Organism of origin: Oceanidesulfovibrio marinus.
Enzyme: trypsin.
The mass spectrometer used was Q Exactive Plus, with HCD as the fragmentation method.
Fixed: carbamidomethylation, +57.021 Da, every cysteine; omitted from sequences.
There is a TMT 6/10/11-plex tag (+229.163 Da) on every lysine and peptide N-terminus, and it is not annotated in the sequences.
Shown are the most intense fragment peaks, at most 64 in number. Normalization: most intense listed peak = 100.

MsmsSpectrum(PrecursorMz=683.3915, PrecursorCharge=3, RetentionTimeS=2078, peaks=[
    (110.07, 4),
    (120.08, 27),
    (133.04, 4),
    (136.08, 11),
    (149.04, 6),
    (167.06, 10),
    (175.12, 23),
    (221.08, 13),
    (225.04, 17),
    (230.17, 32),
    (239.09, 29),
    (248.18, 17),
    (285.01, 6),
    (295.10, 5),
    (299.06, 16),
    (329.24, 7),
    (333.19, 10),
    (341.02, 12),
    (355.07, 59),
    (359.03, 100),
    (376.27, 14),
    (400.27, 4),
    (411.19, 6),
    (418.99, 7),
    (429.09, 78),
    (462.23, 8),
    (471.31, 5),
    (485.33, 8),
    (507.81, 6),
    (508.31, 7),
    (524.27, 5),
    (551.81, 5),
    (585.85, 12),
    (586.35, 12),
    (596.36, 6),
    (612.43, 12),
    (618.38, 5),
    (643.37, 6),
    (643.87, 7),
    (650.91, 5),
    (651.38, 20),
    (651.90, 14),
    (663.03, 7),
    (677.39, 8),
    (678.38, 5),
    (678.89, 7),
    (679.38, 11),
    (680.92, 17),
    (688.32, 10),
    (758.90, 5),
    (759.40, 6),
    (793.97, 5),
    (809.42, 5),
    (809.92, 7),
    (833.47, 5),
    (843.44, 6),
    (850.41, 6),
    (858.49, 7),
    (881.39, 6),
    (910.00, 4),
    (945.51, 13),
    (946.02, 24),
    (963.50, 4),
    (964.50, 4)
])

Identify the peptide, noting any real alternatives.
{"GLAFSQLGKPEEASR": "99%"}

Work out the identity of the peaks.
ion	m/z
immonium F	120.08
y(1)+	175.12
cleaved tag	230.17
y(3)+	333.19
b(2)+	400.27
y(4)+	462.23
b(3)+	471.31
y(8)++	551.81
b(4)+	618.38
p-H2O+++	677.39
b(9)++	680.92
y(6)+	688.32
b(11)++	793.97
b(6)+	833.47
b(12)++	858.49

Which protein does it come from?
MBL fold metallo-hydrolase (E8L03_03655, A0ABX6NCK7), residues 295 to 309.

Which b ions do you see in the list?
b2, b3, b4, b6, b9, b11 and b12.

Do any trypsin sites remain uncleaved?
None were missed.